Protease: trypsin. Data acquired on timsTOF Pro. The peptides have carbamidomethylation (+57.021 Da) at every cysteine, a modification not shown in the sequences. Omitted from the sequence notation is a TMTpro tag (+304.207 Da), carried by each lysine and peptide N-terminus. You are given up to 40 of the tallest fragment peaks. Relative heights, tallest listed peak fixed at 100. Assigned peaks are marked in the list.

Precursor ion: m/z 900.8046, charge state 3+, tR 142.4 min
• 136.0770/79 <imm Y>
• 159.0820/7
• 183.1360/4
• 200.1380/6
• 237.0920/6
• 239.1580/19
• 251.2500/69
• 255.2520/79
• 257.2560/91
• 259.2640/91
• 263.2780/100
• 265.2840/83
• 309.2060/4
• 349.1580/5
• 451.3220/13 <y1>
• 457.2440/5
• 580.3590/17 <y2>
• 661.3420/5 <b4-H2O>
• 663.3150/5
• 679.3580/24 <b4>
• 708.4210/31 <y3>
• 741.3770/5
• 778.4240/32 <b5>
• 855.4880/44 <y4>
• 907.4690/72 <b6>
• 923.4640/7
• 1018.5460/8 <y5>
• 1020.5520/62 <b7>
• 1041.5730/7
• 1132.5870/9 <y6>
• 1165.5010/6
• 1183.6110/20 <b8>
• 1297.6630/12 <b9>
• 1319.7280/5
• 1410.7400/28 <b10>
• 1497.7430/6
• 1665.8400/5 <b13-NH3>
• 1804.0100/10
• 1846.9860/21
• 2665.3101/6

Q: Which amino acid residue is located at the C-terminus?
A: That is lysine (K).

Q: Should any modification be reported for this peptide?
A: No, none.

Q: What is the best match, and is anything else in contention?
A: TDGTVEIYNLSANYFQEK, confident, 99%

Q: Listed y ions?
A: y1, y2, y3, y4, y5 and y6.

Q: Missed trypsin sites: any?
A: No missed sites.

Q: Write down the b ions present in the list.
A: b4, b5, b6, b7, b8, b9 and b10.

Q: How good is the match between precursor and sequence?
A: The computed m/z is 900.8053; the error is therefore -0.7 ppm.